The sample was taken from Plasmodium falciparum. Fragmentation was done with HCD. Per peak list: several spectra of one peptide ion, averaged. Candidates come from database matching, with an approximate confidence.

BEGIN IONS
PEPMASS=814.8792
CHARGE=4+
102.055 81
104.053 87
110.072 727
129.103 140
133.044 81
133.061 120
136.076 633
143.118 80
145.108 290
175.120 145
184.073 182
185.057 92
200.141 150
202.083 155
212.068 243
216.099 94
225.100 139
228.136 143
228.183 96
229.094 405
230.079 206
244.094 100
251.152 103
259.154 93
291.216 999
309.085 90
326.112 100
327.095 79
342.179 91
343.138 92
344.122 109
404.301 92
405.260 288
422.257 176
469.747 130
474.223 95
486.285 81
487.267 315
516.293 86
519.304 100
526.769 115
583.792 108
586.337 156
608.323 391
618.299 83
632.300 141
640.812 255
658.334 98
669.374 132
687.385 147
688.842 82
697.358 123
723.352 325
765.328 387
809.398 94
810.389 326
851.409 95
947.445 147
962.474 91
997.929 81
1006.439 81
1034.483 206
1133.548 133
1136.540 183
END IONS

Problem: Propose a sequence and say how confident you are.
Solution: (+144.10)-LNDVTHNNNNIC(+57.02)DDNNIVSHSNGEMK(+144.10)
Probability: 99%

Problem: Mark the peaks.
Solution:
imm(E): 102.055
imm(M): 104.053
imm(H): 110.072
imm(C(cam)): 133.044
tag ion: 145.108
int. SN-18: 184.073
int. NI-28: 200.141
int. SN: 202.083
int. SH: 225.100
int. NI: 228.136
int. NN: 229.094
int. ND: 230.079
y1: 291.216
int. NNI: 342.179
int. NNN: 343.138
int. DNN: 344.122
y2: 422.257
b7^2: 469.747
b3: 487.267
b8^2: 526.769
b9^2: 583.792
b4: 586.337
y4: 608.323
b10-17^2: 632.300
b10^2: 640.812
b5-18: 669.374
b5: 687.385
b11-17^2: 688.842
b11^2: 697.358
y6: 809.398
parent-18^4: 810.389
b16-17^2: 997.929
b16^2: 1006.439

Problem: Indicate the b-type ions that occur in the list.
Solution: b3, b4, b5, b7, b8, b9, b10, b11 and b16.

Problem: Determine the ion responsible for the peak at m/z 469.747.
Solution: mz=469.747; ion=b7^2; description=the first 7 residues (LNDVTHN), charge 2+